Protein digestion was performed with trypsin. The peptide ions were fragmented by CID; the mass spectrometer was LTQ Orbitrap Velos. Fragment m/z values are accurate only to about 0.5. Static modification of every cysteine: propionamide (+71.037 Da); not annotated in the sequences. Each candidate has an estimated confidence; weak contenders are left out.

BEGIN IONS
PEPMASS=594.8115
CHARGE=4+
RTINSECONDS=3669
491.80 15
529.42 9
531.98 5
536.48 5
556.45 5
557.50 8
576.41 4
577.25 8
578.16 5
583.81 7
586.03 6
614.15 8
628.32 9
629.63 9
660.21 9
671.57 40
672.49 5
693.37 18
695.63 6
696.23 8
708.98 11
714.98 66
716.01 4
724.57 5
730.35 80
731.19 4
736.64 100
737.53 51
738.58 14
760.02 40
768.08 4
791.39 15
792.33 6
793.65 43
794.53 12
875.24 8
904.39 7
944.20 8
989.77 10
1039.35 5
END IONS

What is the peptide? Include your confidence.
1. VAEVNDYLMDLYIHNKPITK 99%

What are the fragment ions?
mz,ion
491.80,y12³⁺
529.42,y13³⁺
557.50,y9²⁺
614.15,y10²⁺
628.32,b6
660.21,y16³⁺
671.57,y11²⁺
693.37,y17³⁺
760.02,y19³⁺
791.39,b7
792.33,b7 iso1
793.65,y13²⁺
875.24,y14²⁺
904.39,b8
989.77,y16²⁺
1039.35,y17²⁺

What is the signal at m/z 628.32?
m/z 628.32 is identified as b6, representing the first 6 residues (VAEVND), charge 1+.